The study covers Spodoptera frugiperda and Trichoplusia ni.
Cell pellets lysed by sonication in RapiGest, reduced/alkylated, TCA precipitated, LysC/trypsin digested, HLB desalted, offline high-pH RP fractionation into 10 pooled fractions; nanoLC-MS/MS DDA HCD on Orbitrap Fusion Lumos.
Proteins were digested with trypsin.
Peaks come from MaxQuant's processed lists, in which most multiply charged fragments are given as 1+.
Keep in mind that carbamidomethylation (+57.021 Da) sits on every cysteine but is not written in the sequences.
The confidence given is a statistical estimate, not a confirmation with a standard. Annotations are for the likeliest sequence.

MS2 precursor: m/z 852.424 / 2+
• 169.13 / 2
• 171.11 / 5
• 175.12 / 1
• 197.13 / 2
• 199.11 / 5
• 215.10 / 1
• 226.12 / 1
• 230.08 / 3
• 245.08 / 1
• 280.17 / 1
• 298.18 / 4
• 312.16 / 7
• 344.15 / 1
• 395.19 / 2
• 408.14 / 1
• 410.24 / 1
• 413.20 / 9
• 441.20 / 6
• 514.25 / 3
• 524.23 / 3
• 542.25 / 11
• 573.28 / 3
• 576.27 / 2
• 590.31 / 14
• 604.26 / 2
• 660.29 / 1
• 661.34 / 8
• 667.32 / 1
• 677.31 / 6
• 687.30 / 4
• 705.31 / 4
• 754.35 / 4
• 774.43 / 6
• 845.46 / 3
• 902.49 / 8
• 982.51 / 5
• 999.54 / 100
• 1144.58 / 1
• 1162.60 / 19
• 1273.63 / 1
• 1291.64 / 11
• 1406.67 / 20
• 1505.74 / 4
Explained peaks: int(PV-28) 169.13 | a2 171.11 | y1 175.12 | int(PV) 197.13 | b2 199.11 | int(VD) 215.10 | int(PGA) 226.12 | int(DE) 245.08 | b3-18 280.17 | b3 298.18 | int(PVD) 312.16 | int(VDE) 344.15 | b4-18 395.19 | int(DEY) 408.14 | int(PGALA) 410.24 | b4 413.20 | int(PVDE) 441.20 | a5 514.25 | b5-18 524.23 | b5 542.25 | y5-17 573.28 | y5 590.31 | int(PVDEY) 604.26 | y6 661.34 | a6 677.31 | b6-18 687.30 | b6 705.31 | y7 774.43 | y8 845.46 | y9 902.49 | y10-17 982.51 | y10 999.54 | y11 1162.60 | y12-18 1273.63 | y12 1291.64 | y13 1406.67 | y14 1505.74
Proposed peptide: TPVDEYPGALAPFNGR, 99%
Elemental formula: C77H114N20O24; Matched intensity: 96%; Backbone bonds with an ion: 11 of 15; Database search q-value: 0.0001; Residues whose order the peaks leave open: T1-P2, P12-G15